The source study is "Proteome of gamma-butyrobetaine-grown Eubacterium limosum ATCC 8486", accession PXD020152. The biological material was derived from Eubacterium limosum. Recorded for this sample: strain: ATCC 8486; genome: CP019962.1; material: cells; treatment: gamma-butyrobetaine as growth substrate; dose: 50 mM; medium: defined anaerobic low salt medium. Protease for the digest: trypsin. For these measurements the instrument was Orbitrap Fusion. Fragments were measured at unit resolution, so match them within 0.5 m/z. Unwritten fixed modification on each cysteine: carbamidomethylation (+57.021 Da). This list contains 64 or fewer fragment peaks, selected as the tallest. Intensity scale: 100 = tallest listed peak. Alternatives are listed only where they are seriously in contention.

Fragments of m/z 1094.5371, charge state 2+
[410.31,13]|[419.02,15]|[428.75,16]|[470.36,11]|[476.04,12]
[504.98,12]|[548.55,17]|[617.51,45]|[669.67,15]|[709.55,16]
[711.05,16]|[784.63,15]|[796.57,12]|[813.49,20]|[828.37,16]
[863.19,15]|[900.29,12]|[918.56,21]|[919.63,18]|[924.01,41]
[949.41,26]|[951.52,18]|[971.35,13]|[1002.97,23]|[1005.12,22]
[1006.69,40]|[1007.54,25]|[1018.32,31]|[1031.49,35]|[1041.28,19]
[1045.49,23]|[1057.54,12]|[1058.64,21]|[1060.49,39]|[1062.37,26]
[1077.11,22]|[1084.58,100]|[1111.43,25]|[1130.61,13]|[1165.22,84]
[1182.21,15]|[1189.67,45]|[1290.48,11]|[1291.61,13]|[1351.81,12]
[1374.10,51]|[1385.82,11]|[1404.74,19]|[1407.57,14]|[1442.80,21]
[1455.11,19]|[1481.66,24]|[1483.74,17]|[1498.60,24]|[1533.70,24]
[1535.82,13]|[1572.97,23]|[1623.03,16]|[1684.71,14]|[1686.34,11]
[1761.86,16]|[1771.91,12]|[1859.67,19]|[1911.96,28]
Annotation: 617.51 y5 | 1031.49 y9 | 1911.96 b17-NH3 | 1533.70 y13 | 918.56 y8 | 1058.64 b9 | 1442.80 b13 | 1404.74 y12 | 1761.86 y15 | 784.63 b7 | 1130.61 y10 | 1290.48 y11 | 1385.82 b12
Candidate: AILEDIQ(deam)NCVLDGELDEIK, 98%
PTMs: deamidation on Q7 | Theoretical neutral mass: 2187.0617 Da | Share of listed intensity explained: 19% | Bond coverage: 10 of 18 | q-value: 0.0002 | Observed mass: 2187.060 Da